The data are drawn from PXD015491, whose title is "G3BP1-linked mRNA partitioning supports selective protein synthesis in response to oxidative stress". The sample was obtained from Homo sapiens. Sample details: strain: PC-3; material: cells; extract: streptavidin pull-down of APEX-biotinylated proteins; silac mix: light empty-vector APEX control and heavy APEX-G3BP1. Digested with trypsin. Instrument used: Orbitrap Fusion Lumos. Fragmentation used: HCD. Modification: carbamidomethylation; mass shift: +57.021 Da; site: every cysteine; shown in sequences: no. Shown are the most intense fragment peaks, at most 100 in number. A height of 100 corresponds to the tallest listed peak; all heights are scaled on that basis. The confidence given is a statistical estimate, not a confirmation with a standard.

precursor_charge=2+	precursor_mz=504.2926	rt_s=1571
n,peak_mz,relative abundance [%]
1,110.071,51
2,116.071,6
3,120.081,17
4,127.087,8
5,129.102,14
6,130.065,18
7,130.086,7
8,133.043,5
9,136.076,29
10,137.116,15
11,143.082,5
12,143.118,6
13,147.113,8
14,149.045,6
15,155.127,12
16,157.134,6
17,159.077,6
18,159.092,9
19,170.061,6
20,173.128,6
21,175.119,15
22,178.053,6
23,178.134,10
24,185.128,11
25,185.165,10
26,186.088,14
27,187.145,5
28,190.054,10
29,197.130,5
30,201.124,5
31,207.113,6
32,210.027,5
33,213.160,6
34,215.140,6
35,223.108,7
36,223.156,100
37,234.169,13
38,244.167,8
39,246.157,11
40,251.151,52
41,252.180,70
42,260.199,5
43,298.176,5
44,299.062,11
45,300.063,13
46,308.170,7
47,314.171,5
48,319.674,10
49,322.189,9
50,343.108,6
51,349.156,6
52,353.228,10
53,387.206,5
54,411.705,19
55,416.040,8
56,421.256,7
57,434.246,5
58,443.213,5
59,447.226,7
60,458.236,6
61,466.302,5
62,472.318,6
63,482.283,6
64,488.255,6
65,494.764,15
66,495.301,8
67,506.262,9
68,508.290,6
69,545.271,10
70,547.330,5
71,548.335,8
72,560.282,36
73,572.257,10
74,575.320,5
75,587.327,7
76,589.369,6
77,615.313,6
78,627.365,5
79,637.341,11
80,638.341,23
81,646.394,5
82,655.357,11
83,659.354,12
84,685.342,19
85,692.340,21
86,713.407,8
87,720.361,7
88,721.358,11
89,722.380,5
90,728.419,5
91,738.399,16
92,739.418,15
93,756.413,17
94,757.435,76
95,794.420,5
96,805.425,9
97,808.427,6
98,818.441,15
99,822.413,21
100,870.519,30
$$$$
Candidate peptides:
#1 HIGISFTPK[+8.0142]: confident, 99%
PTMs: a heavy SILAC label on K9
Error: +1.5 ppm
Explained intensity: 43%
Cleavages seen: 8 of 8
Protein's organism: Homo sapiens
Assignments:
110.071: Imm-H
120.081: Imm-F
137.116: y1-H2O
155.127: y1
173.128: int. IS-CO
201.124: int. IS
223.156: a2
234.169: y2-H2O
251.151: b2
252.180: y2
308.170: b3
353.228: y3
421.256: b4
482.283: y4-H2O
508.290: b5
587.327: y5
627.365: a6
637.341: b6-H2O
655.357: b6
738.399: b7-H2O
739.418: y7-H2O
757.435: y7
870.519: y8